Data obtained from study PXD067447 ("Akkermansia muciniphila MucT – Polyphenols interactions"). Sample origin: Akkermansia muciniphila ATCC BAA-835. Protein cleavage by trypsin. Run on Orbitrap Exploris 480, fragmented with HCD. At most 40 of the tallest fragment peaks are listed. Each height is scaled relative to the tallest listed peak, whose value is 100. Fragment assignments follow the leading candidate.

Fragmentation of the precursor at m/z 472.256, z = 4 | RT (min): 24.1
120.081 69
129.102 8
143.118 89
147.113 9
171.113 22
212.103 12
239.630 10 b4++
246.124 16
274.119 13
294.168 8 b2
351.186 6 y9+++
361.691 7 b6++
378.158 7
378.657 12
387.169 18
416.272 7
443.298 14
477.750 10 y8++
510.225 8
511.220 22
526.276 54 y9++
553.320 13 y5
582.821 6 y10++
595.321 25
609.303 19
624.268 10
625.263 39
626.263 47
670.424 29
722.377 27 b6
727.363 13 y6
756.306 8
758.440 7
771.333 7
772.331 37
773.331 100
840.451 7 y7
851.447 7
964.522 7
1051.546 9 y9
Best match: RHPSMLIPNLC(+71.04)HGLAR
Confidence: likely, 75%
Other contenders: other [long shot, 25%]
Neutral mass: 1884.995 Da